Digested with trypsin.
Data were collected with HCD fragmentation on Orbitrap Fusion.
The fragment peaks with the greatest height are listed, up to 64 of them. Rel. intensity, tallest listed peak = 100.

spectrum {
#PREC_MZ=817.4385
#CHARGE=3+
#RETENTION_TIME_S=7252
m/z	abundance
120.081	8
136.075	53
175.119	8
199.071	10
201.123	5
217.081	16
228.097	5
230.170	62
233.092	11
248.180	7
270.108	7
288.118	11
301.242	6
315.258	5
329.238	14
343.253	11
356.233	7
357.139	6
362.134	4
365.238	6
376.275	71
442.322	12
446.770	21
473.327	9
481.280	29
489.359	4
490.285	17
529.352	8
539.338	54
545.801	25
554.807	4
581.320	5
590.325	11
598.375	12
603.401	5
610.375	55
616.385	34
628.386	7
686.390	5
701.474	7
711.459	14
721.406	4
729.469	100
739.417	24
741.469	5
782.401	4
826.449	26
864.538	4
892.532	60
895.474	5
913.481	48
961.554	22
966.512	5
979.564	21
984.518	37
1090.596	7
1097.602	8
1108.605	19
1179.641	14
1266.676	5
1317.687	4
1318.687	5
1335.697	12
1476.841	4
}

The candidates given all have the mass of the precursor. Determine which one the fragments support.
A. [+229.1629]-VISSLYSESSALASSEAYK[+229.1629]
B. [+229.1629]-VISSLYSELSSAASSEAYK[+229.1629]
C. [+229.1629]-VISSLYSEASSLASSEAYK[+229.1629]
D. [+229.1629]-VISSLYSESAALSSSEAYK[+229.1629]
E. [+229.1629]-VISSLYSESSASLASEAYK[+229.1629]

Candidate C. The counts of b and y ions that match are 16 for A, 15 for B, 18 for C, 15 for D and 14 for E.

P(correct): 0.99
Interpreted peaks: {"y1": 376.28, "y2": 539.34, "y3": 610.38, "y4": 739.42, "y5": 826.45, "y6": 913.48, "y7": 984.52, "y8": 1097.60, "b1": 329.24, "b2": 442.32, "b3": 529.35, "b4": 616.39, "b5": 729.47, "b6": 892.53, "b7": 979.56, "b8": 1108.61, "b9": 1179.64, "b10": 1266.68, "y4-H2O": 721.41, "y6-H2O": 895.47, "y7-H2O": 966.51, "b4-H2O": 598.38, "b5-H2O": 711.46, "b7-H2O": 961.55, "b8-H2O": 1090.60, "b11-H2O": 1335.70, "a1": 301.24, "a5": 701.47, "a6": 864.54, "SE-H2O internal": 199.07, "IS internal": 201.12, "SE internal": 217.08, "SEA-H2O internal": 270.11, "SEA internal": 288.12, "Y immonium": 136.08, "whole tag": 230.17}